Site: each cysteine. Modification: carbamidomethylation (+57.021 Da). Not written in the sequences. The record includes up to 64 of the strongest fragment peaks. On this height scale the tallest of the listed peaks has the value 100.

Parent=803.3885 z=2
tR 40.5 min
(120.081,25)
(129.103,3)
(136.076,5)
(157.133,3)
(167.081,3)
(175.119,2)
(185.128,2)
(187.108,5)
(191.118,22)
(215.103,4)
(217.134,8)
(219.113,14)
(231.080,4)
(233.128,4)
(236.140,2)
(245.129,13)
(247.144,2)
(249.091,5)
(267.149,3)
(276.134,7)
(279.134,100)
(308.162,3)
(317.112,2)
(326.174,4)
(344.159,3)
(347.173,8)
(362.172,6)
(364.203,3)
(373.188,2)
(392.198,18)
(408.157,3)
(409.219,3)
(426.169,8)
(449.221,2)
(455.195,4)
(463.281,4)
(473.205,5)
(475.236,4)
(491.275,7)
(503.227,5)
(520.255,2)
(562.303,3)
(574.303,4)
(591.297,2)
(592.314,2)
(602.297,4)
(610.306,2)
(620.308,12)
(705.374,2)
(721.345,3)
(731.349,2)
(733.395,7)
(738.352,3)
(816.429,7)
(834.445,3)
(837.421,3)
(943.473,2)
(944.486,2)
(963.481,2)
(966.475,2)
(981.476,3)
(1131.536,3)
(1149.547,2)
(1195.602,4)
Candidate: AFQPFFVELTM[Oxidation]PY (very strong, 99%)
Mods: oxidation on M11; Precursor error: +2.5 ppm; Intensity explained: 70%; Bond coverage: 8 of 12; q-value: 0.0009; Measured neutral mass: 1604.762 Da; Order taken from the database: A1-F2, P4-F5, L9-T10, P12-Y13
Peaks accounted for: 279.134: y2, 426.169: y3, 219.113: b2, 347.173: b3, 591.297: b5, 738.352: b6, 837.421: b7, 966.475: b8, 362.172: y3-CH4SO, 408.157: y3-H2O, 1195.602: y10-CH4SO, 721.345: b6-NH3, 191.118: a2, 217.134: internal-PF-CO, 231.080: internal-TM[Oxidation]-H2O, 245.129: internal-PF, 247.144: internal-FV, 249.091: internal-TM[Oxidation], 276.134: internal-FQ, 373.188: internal-FQP, 392.198: internal-PFF, 520.255: internal-FQPF, 620.308: internal-PFFVE, 733.395: internal-PFFVEL, 120.081: immonium F, 136.076: immonium Y

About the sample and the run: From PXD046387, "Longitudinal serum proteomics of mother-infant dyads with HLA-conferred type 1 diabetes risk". Taxon: Homo sapiens. Recorded for this sample: material: cord blood serum; clinical group: HLA-conferred type 1 diabetes risk; time: birth. Digestion of the proteins employed trypsin. Mass spectrometer Q Exactive HF, fragmentation HCD.